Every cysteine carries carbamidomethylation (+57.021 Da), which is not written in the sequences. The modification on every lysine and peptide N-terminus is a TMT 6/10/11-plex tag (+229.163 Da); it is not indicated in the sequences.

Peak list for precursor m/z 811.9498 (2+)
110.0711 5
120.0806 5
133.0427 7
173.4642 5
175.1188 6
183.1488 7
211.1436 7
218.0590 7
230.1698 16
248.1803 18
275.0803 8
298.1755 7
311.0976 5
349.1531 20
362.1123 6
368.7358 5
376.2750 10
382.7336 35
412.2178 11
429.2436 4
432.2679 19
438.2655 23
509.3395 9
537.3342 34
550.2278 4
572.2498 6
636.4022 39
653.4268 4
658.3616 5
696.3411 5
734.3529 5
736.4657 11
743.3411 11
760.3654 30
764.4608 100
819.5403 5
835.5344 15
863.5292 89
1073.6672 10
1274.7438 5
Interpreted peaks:
y3 +CGL: 349.1531
y5 +SN: 550.2278
y7 +PL: 760.3654
b2 +AH: 438.2655
b3 +V: 537.3342
b4 +V: 636.4022
b5 +Q: 764.4608
b6 +V: 863.5292
b6++: 432.2679
b8 +PL: 1073.6672
b10 +SN: 1274.7438
y7-NH3: 743.3411
a3: 509.3395
a5: 736.4657
a6: 835.5344
internal-PL-CO: 183.1488
internal-PL: 211.1436
internal-CG: 218.0590
internal-NC: 275.0803
internal-PLS: 298.1755
internal-SNC: 362.1123
internal-PLSN: 412.2178
internal-PLSNC: 572.2498
imm(H): 110.0711
imm(C(cam)): 133.0427
cleaved tag: 230.1698
Matches:
* AHVVQVPLSNCGL - 99%
Monoisotopic mass: 1621.8813 Da
Intensity explained: 81%
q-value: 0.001
Source protein: Uncharacterized protein (CTHT_0068470, G0SH28)
Measured neutral mass: 1621.885 Da
Termini: one end was not made by the enzyme
Residues the ladder does not order: A1-H2, P7-L8, S9-N10, C11-L13

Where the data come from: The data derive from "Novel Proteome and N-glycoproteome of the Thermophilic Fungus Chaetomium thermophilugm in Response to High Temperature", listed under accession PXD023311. The sample was taken from Thermochaetoides thermophila. Sample details: strain: CGMCC 3.17990; material: mycelium; medium: CCM medium; time: 3 days growth; temperature: 30, 50 and 55 °C mixed in one TMT set; fraction: 15. Proteins were digested with trypsin. Note that the data were acquired on Q Exactive Plus with HCD fragmentation.